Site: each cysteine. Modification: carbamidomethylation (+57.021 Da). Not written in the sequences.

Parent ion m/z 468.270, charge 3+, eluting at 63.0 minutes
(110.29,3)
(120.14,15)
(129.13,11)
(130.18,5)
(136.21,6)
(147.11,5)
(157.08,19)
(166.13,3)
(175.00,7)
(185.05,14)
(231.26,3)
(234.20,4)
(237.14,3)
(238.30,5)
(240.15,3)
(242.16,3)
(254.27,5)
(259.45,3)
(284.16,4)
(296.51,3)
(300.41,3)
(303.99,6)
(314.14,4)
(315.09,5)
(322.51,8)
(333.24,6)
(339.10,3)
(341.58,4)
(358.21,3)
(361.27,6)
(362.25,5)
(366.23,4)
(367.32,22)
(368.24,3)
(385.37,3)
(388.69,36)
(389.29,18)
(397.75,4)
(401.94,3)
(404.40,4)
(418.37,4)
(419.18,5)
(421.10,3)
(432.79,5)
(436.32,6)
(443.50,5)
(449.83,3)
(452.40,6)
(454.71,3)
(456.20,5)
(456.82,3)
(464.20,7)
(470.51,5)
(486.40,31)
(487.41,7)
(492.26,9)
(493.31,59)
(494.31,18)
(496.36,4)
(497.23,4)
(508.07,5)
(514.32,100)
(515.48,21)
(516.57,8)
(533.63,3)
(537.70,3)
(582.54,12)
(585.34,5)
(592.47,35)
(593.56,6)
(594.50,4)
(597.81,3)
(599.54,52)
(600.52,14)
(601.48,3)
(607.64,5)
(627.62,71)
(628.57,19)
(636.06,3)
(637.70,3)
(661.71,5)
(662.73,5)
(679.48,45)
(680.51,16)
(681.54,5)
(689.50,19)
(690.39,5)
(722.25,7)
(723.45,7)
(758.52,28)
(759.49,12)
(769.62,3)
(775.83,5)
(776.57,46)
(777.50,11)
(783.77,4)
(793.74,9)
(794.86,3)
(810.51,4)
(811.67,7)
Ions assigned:
- 120.14: imm. F
- 129.13: a1
- 157.08: y1-H2O
- 254.27: b2
- 367.32: b3
- 368.24: b3 isotope
- 388.69: y7 2+
- 493.31: y4
- 494.31: y4 isotope
- 514.32: b4
- 515.48: b4 isotope
- 592.47: y5
- 593.56: y5 isotope
- 627.62: b5
- 628.57: b5 isotope
- 679.48: y6
- 680.51: y6 isotope
- 758.52: y7-H2O
- 759.49: y7-H2O isotope
- 776.57: y7
- 777.50: y7 isotope
- 811.67: b7
What it could be: {"RPIFIPSVGNFR": "99%"}
PTMs: none | Cleavages seen: 7 of 11 | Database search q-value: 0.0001 | Protein match: N-acetyl-gamma-glutamyl-phosphate reductase (argC, A0A1S1P5A1) | Protein positions: 199-210 | Order not shown by the fragments: R1-P2, G9-R12

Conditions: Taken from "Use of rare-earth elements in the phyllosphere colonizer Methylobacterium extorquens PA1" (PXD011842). Derived from Methylorubrum extorquens PA1. Experimental condition: strain: PA1; material: bacterial cells. Enzyme used for proteolysis: trypsin. Acquired on Orbitrap Fusion with HCD. MS2 resolution: low (0.5 m/z tolerance).